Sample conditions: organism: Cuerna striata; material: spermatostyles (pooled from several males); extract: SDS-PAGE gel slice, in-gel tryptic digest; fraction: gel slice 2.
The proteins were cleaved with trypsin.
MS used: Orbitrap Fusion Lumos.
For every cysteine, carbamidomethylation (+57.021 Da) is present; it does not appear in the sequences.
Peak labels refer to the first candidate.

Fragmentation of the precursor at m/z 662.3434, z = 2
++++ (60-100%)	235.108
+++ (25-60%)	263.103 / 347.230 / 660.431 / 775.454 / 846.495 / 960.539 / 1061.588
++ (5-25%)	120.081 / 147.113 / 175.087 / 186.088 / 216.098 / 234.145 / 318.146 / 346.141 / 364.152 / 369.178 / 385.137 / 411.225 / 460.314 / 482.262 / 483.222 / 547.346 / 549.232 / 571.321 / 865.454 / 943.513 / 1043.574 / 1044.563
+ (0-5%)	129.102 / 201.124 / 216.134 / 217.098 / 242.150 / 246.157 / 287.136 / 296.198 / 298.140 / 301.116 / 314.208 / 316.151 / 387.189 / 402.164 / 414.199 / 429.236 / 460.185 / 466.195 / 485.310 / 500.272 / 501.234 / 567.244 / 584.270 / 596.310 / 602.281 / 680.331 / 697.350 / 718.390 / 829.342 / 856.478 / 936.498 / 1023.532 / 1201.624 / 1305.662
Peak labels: F immonium (120.081); y1-H2O (129.102); y1 (147.113); NA internal (186.088); LS internal (201.124); TN internal (216.098); y2-H2O (216.134); y2 (234.145); a2 (235.108); b2 (263.103); TNA internal (287.136); LSI-H2O internal (296.198); DLS-H2O internal (298.140); NAD internal (301.116); LSI internal (314.208); DLS internal (316.151); b3-H2O (346.141); y3 (347.230); b3 (364.152); ADLS internal (387.189); TNAD internal (402.164); NADL internal (414.199); DLSI internal (429.236); b4-H2O (460.185); y4 (460.314); y5 (547.346); b5 (549.232); y6 (660.431); y7 (775.454); y8 (846.495); y9-NH3 (943.513); y9 (960.539); y10-H2O (1043.574); y10-NH3 (1044.563); y10 (1061.588)
Peptide: DFTNADLSILSK, 99%
Modifications: none | Chemical formula: C58H94N14O21 | Monoisotopic mass: 1322.6718 Da | Bonds covered: 10 of 11 | From protein: Cytosol aminopeptidase (g.22071, A0A1B6F9Z0) | Position in protein: 464-475 | Stretches of unproven order: D1-F2
Probably co-isolated: SDPSAFFPLDAR/2 at m/z 661.82, with y2 (246.157); y5 (571.321); y6 (718.390); y7 (865.454); y8 (936.498); y9 (1023.532)